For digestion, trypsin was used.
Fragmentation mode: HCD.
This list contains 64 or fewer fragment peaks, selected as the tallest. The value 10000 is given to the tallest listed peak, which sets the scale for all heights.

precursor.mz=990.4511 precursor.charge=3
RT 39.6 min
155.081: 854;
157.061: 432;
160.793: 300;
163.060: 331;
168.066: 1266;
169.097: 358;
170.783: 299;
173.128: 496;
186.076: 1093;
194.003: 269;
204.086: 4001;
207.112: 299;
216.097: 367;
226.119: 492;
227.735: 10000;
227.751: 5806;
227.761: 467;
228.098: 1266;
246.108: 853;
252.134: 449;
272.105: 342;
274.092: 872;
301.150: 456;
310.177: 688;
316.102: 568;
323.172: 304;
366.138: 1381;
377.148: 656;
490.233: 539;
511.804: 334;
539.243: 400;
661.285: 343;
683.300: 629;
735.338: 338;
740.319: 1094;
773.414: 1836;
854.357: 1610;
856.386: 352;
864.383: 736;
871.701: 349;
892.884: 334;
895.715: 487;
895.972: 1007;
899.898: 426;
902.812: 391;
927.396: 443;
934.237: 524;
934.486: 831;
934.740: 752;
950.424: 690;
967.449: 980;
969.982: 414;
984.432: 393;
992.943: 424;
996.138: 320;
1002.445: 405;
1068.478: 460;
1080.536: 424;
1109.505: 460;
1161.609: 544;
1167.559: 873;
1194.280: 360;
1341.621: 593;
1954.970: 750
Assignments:
  310.177 y2
  539.243 y5
  683.300 y7
  740.319 y8
  854.357 y9
  967.449 y10
  1080.536 y11
  1167.559 y12
  1341.621 y14
  246.108 b3
  377.148 b4
  490.233 b5
  735.338 b8
  864.383 b9
  950.424 y10-NH3
  1109.505 y22-NH3(2+)
  157.061 b2-H2O
  228.098 b3-H2O
  984.432 prec-H2O(3+)
Shortlist:
* SSAMLSSAESSLDFSQSSSLLNGGSGGDYK	probable, 90%
Modifications: none; Calculated mass: 2968.3244 Da; Explained intensity: 24%; Cleavages seen: 14 of 29; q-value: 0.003; Measured neutral mass: 2968.331 Da; Cleavage: one end was not made by the enzyme; Order not fixed by the main ion series: S1-A3, S6-A8, S10-Q16, G24-S25, G26-D28, Y29-K30